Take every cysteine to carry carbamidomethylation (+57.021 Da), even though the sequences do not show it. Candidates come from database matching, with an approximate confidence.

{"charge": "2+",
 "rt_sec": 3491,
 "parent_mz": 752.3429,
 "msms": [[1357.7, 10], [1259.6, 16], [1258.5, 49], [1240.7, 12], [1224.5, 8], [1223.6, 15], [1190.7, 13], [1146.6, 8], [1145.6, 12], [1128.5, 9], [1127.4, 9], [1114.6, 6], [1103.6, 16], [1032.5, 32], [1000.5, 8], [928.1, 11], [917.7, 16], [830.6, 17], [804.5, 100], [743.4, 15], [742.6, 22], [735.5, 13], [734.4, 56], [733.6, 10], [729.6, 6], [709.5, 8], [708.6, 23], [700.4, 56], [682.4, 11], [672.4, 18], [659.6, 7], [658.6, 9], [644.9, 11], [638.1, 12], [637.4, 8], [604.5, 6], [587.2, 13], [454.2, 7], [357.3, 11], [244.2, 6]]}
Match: DPTSADLPWCDVK (firm)
Monoisotopic mass: 1502.6711 Da
Precursor mass error: +0.1 ppm
Explained intensity: 54%
Backbone bonds with an ion: 7 of 12
Protein: Retinoic acid early-inducible protein 1-epsilon (Raet1e, Q9CZQ6)
Position in protein: 43-55
Neutral mass: 1502.671 Da
Residues whose order the peaks leave open: D1-T3, P8-D11
Assignments: b5-H2O 454.2, b6 587.2, y11-H2O^2 637.4, a7 672.4, b7-H2O 682.4, b7 700.4, y6 804.5, y7 917.7, y8 1032.5, y9 1103.6, y10 1190.7, b11-H2O 1240.7, b11 1258.5, b11+i 1259.6, b12 1357.7

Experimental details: Sample organism: Mus musculus. Recorded for this sample: strain: TtT/GF; material: cultured cells; silac mix: vehicle (light) and TGFβ (heavy); fraction: fraction 1. Cleaved with trypsin. Instrument = LTQ Orbitrap. Fragment m/z values are accurate only to about 0.5.